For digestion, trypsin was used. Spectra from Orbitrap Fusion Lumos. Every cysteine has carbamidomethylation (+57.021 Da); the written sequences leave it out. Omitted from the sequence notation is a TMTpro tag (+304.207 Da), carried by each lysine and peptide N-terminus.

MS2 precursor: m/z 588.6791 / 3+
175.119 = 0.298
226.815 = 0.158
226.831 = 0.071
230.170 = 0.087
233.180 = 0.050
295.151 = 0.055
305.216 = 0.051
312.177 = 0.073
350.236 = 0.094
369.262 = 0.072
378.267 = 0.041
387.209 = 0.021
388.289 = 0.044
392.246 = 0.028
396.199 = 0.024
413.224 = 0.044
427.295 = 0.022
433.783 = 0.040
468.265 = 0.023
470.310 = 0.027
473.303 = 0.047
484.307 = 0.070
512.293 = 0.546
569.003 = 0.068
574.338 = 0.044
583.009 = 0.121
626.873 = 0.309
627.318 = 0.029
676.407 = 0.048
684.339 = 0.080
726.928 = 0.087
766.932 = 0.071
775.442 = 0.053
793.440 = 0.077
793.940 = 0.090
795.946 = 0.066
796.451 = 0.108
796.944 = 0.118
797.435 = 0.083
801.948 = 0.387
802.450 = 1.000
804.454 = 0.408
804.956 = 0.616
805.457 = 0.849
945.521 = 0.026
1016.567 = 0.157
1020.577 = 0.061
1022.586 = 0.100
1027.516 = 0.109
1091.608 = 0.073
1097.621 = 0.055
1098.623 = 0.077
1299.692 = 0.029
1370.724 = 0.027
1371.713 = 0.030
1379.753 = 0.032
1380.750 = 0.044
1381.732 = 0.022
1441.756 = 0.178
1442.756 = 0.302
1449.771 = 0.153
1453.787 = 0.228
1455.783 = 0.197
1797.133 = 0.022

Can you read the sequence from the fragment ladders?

Precursor: m/z 588.6791; charge: 3+; neutral mass: 1763.015 Da.

y ladder from the C-terminus, baseline water + proton = 19.018:
y1 175.119: +156.101 = R
y2 312.177: +137.058 = H
y3 413.224: +101.047 = T
y4 512.293: +99.069 = V
y5 627.318: +115.025 = D
y6 684.339: +57.021 = G
y ion 1027.516: +343.177 = an unread stretch
Subtract the last y ion from the whole peptide (MH+): 736.51 = K(+304.21) with the terminal +304.21

Putting the steps together: K<343.177>GDVTHR. This is not a full sequence.

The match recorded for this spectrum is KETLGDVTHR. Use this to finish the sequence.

343.177: ETL, 343.174 by calculation
Total: 1763.019 Da calculated, 1763.015 Da from the precursor.

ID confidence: secure, 99%
Annotation: 175.12 -> y1, 295.15 -> y2-NH3, 305.22 -> intact tag, 312.18 -> y2, 369.26 -> b1²⁺, 396.20 -> y3-NH3, 413.22 -> y3, 433.78 -> b2²⁺, 484.31 -> b3²⁺, 512.29 -> y4, 583.01 -> precursor-NH3³⁺, 626.87 -> b6²⁺, 627.32 -> y5, 676.41 -> b7²⁺, 684.34 -> y6, 726.93 -> b8²⁺, 1027.52 -> y9